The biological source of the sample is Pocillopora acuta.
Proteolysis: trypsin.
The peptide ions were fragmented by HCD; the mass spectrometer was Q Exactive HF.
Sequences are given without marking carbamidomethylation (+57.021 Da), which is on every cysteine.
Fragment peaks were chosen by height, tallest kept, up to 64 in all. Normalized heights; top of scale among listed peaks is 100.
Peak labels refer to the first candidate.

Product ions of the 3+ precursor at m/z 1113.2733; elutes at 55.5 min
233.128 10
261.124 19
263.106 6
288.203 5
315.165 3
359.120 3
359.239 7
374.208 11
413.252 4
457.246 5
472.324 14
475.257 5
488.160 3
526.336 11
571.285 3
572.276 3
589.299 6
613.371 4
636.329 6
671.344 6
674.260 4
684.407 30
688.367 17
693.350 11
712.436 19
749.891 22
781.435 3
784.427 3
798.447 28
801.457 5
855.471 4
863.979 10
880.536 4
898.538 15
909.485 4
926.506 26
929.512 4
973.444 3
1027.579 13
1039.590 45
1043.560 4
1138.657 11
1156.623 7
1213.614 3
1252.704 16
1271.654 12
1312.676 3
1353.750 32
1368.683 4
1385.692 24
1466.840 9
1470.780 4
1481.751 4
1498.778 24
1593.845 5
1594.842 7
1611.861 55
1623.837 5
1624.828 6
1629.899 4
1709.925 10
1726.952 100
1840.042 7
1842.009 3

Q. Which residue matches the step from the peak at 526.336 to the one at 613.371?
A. Gap 87.035: serine (S), residue mass 87.032.

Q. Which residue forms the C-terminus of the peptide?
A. R = arginine.

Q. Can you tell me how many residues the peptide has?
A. Length: 30 residues.

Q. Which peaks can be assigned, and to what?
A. y2 +LR 288.20 | y3 +A 359.24 | y4 +L 472.32 | y6 +PD 684.41 | y7 +N 798.45 | y8 +Q 926.51 | y9 +L 1039.59 | y10 +V 1138.66 | y11 +N 1252.70 | y12 +T 1353.75 | y13 +I 1466.84 | y14 +Y 1629.90 | y15 +P 1726.95 | y15²⁺ 863.98 | y16 +I 1840.04 | b4 413.25 | b5 +L 526.34 | b6 +S 613.37 | b7 +V 712.44 | b9 +SV 898.54 | b10 +E 1027.58 | b11 +E 1156.62 | b12 +D 1271.65 | b12²⁺ 636.33 | b13 +N 1385.69 | b13²⁺ 693.35 | b14 +I 1498.78 | b14²⁺ 749.89 | b15 +I 1611.86 | b19²⁺ 1043.56 | y8-NH3 909.49 | y15-NH3 1709.93 | y15-NH3²⁺ 855.47 | b14-NH3 1481.75 | b15-H2O 1593.85 | b15-NH3 1594.84 | a14 1470.78 | int. PY-CO 233.13 | int. PY 261.12 | int. TNV 315.17 | int. EDN 359.12 | int. IPY 374.21 | int. PYIT 475.26 | int. EEDN 488.16 | int. PYITN 589.30 | int. PYITNV 688.37

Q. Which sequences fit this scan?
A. KGQVLSVSVEEDNIIPYITNVLQNPDLALR
Confidence: 99%